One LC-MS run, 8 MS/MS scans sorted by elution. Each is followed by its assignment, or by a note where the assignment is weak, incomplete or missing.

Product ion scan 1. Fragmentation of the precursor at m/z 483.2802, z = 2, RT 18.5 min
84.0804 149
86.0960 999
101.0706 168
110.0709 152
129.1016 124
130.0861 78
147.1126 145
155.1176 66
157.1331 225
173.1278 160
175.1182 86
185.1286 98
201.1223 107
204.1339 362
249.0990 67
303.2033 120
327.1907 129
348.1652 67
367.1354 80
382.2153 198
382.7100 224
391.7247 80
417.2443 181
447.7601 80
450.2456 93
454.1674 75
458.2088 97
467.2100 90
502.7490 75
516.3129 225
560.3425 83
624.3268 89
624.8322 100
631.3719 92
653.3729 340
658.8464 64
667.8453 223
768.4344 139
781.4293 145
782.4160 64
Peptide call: ALQHVLER
Confidence: high, 99%
Runners-up: none close
Assignments: 86.10 = immonium L/I | 653.37 = y5 | 516.31 = y4 | 157.13 = a2 | 382.71 = y6-NH3++ | 382.22 = y6-H2O++ | 417.24 = y3 | 101.07 = immonium Q | 110.07 = immonium H | 781.43 = y6 | 327.19 = y5++ | 185.13 = b2 | 450.25 = b4 | 175.12 = y1 | 447.76 = y7++
Probably co-isolated: LSGGDHIHAGTVVGK (3+), giving 147.11 = y1 | 201.12 = b2 | 204.13 = y2 | 303.20 = y3 | 560.34 = y6 | 631.37 = y7 | 768.43 = y8

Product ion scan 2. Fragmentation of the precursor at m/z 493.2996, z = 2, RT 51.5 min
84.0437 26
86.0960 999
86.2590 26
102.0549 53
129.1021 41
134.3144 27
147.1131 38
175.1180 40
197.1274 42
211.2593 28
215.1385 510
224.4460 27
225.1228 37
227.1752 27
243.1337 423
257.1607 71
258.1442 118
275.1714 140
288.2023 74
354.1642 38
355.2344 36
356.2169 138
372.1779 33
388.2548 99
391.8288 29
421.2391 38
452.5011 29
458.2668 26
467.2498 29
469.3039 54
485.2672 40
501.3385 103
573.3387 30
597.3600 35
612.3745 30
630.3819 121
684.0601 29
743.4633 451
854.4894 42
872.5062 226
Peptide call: IELELLQK
Confidence: high, 99%
Runners-up: none close
Assignments: 86.10 = immonium L/I | 215.14 = a2 | 743.46 = y6 | 243.13 = b2 | 872.51 = y7 | 275.17 = y2 | 356.22 = b3 | 630.38 = y5 | 258.14 = y2-NH3 | 501.34 = y4 | 388.25 = y3 | 257.16 = y2-H2O | 469.30 = int(LELL) | 102.05 = immonium E | 854.49 = y7-H2O | 129.10 = y1-H2O | 147.11 = y1 | 354.16 = int(ELE-H2O) | 225.12 = b2-H2O | 355.23 = int(LLQ) | 372.18 = int(ELE) | 612.37 = y5-H2O | 467.25 = b4-H2O | 227.18 = int(LL) | 84.04 = immonium E-H2O

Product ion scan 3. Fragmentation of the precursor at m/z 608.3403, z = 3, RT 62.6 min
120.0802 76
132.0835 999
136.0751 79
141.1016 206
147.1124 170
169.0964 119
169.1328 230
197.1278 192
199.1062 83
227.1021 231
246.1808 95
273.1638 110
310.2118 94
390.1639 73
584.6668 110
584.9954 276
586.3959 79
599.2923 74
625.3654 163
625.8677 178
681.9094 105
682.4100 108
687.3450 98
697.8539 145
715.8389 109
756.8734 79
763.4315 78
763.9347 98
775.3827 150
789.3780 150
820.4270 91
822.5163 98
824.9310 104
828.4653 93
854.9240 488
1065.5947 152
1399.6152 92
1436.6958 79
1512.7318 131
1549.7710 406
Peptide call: APEYLALNEHVLNIVK
Confidence: high, 99%
Runners-up: none close
Assignments: 141.10 = a2 | 625.87 = y11++ 13C | 147.11 = y1 | 625.37 = y11++ | 1065.59 = y9 | 169.10 = b2 | 682.41 = y12++ 13C | 681.91 = y12++ | 822.52 = y7 | 763.93 = y13++ 13C | 246.18 = y2 | 586.40 = y5 | 136.08 = immonium Y | 763.43 = y13++ | 390.16 = int(PEY)

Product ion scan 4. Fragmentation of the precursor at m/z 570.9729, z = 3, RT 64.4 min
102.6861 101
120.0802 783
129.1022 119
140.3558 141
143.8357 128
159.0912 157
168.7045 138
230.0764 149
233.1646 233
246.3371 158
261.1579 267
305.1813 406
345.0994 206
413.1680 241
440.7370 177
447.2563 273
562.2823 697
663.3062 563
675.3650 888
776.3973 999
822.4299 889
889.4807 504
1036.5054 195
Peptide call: KQGFSDILFLDAATGK
Confidence: fairly high, 90%
Runners-up: none close
Assignments: 776.40 = b7 | 822.43 = y8 | 675.37 = y7 | 120.08 = b2-H2O++ | 562.28 = y6 | 663.31 = b6 | 889.48 = b8 | 305.18 = y3 | 447.26 = y5 | 261.16 = int(LF) | 233.16 = int(LF-CO) | 129.10 = y1-H2O

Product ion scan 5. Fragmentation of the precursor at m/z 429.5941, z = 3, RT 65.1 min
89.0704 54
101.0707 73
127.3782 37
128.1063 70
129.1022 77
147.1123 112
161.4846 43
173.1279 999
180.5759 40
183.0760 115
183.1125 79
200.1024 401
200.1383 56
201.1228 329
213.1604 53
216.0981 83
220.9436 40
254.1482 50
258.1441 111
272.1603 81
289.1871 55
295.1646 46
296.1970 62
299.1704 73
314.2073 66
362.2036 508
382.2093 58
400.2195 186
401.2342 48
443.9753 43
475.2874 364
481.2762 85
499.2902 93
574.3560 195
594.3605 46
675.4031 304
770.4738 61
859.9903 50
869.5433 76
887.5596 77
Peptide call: SIAQVLTVISQK
Confidence: high, 99%
Runners-up: none close
Assignments: 173.13 = a2 | 362.20 = y3 | 200.10 = int(AQ) | 475.29 = y4 | 201.12 = b2 | 675.40 = y6 | 574.36 = y5 | 400.22 = b4 | 147.11 = y1 | 258.14 = y2-NH3 | 499.29 = b5 | 481.28 = b5-H2O | 216.10 = int(SQ) | 272.16 = b3 | 183.11 = b2-H2O | 129.10 = y1-H2O | 887.56 = y8 | 869.54 = y8-H2O | 299.17 = int(AQV) | 101.07 = immonium Q | 314.21 = int(VLT) | 296.20 = int(VLT-H2O) | 770.47 = y7-H2O | 382.21 = b4-H2O | 213.16 = int(VL) | 254.15 = b3-H2O | 594.36 = b6-H2O

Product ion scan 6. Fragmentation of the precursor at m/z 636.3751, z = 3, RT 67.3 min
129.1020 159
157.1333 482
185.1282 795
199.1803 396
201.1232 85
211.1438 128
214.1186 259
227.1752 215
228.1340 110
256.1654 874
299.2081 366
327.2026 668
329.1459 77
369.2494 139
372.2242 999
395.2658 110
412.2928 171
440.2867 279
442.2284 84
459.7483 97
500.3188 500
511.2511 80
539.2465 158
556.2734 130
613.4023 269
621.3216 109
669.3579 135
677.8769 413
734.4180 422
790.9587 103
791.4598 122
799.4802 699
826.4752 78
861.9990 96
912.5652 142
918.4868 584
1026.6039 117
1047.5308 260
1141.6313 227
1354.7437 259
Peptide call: LAAAILGGVDNIWIKPGAK
Confidence: high, 99%
Runners-up: none close
Assignments: 372.22 = y4 | 256.17 = b3 | 185.13 = b2 | 799.48 = y7 | 327.20 = b4 | 500.32 = y5 | 157.13 = a2 | 734.42 = y14++ | 677.88 = y13++ | 199.18 = int(IL-CO) | 299.21 = a4 | 440.29 = b5 | 613.40 = y6 | 1354.74 = y13 | 214.12 = int(AAA) | 1141.63 = y10 | 227.18 = int(IL) | 412.29 = a5 | 129.10 = y1-H2O | 912.57 = y8 | 369.25 = int(AAIL) | 669.36 = y13-NH3++ | 791.46 = y15++ 13C | 1026.60 = y9 | 228.13 = int(NI) | 790.96 = y15++ | 862.00 = y17++ | 201.12 = y2-NH3 | 442.23 = int(VDNI) | 826.48 = y16++ | 329.15 = int(VDN)

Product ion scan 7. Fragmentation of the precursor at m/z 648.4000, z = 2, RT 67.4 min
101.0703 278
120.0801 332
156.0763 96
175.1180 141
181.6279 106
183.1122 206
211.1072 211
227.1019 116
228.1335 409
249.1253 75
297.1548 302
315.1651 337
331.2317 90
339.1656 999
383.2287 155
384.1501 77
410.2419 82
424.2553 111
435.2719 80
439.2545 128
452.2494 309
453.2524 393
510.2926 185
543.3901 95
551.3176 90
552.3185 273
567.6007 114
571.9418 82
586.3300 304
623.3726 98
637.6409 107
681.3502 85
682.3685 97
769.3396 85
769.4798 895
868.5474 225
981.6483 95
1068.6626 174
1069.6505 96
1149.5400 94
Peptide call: LNSLVPEIVALK
Confidence: high, 99%
Runners-up: none close
Assignments: 769.48 = y7 | 228.13 = b2 | 315.17 = b3 | 297.15 = b3-H2O | 868.55 = y8 | 211.11 = b2-NH3 | 510.29 = b5-NH3 | 1068.66 = y10 | 439.25 = int(LVPE) | 623.37 = int(PEIVAL) | 543.39 = y5 | 331.23 = y3 | 410.24 = b4-H2O

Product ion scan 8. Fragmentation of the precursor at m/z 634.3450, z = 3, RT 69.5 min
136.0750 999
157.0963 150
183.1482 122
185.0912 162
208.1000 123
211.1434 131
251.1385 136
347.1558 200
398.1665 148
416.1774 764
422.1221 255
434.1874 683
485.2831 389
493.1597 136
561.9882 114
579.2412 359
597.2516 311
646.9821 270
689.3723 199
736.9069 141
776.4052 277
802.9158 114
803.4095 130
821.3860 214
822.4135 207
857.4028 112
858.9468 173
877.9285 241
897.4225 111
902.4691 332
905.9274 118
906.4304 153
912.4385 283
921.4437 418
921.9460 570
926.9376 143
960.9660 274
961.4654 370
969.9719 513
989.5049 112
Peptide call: MSPLVSTLHLYDIANVK
Confidence: low, 60%
Runners-up: another sequence or form (low, 40%)
Assignments: 136.08 = immonium Y | 736.91 = y13++

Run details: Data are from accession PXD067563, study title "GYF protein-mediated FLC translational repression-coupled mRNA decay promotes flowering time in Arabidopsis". The sample material stems from Arabidopsis thaliana. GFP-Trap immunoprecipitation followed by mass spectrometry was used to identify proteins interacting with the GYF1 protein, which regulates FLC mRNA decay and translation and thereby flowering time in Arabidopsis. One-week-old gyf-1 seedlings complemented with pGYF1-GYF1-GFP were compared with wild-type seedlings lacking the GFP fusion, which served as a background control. Experimental condition: material: seedlings; time: 1 week old; genotype: wild type; treatment: GFP-Trap pull-down; extract: GFP-Trap immunoprecipitate, on-bead digest. The sample was digested using trypsin. The fragmentation method was HCD, and the measurements were made on Orbitrap Eclipse.